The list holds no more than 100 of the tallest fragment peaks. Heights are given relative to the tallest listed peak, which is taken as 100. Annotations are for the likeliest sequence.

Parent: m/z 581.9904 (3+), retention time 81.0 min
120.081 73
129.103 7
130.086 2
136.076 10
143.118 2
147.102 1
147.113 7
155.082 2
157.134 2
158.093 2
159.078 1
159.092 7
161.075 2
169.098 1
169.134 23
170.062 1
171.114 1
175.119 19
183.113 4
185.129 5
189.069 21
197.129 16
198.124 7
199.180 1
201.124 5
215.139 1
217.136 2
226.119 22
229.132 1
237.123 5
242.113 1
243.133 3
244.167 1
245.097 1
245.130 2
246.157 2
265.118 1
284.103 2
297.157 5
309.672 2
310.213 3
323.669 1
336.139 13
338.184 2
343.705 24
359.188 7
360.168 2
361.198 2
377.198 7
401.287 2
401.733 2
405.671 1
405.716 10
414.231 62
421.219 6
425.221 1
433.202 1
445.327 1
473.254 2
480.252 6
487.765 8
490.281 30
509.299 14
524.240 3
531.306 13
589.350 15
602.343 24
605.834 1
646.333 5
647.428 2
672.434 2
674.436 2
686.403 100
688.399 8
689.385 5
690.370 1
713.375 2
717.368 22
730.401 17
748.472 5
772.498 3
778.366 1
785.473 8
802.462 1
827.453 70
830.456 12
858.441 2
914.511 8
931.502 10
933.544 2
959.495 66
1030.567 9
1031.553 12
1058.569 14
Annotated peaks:
| m/z | ion |
|---|---|
| 175.12 | y1 |
| 246.16 | y2 |
| 377.20 | y3 |
| 490.28 | y4 |
| 589.35 | y5 |
| 686.40 | y6 |
| 343.71 | y6++ |
| 785.47 | y7 |
| 914.51 | y8 |
| 265.12 | b2 |
| 421.22 | b3 |
| 646.33 | b5 |
| 323.67 | b5++ |
| 717.37 | b6 |
| 359.19 | b6++ |
| 830.46 | b7 |
| 959.50 | b8 |
| 480.25 | b8++ |
| 1058.57 | b9 |
| 158.09 | y1-NH3 |
| 229.13 | y2-NH3 |
| 360.17 | y3-NH3 |
| 473.25 | y4-NH3 |
| 237.12 | a2 |
| 802.46 | a7 |
| 931.50 | a8 |
| 1030.57 | a9 |
| 157.13 | internal AL-CO |
| 169.13 | internal VP-CO |
| 185.13 | internal AL |
| 197.13 | internal VP |
| 198.12 | internal PQ-CO |
| 215.14 | internal LE-CO |
| 226.12 | internal PQ |
| 243.13 | internal LE |
| 297.16 | internal PQA |
| 310.21 | internal PVL |
| 136.08 | immonium Y |
Potential peptides: {"TYRPQALEVPVLMAR": 0.99}
PTMs: none
Formula: C78H130N22O21S
Calculated mass: 1742.9502 Da
Mass error: -0.5 ppm
Share of listed intensity explained: 52%
Source protein: Cytoskeleton protein RodZ-like C-terminal domain-containing protein (Pden_1821, A1B324)
Measured neutral mass: 1742.949 Da
Stretches of unproven order: T1-Y2, P4-Q5

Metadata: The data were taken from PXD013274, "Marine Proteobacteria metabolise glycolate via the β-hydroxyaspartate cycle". Sample organism: Paracoccus denitrificans PD1222. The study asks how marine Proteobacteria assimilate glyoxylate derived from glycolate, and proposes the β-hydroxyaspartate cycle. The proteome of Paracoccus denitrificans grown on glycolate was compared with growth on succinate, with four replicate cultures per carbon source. Sample conditions: strain: PD1222; material: cells; time: mid-exponential phase; extract: SDS lysate, tryptic peptides (SP3). Protein digestion was performed with trypsin. Acquisition was done on Q Exactive.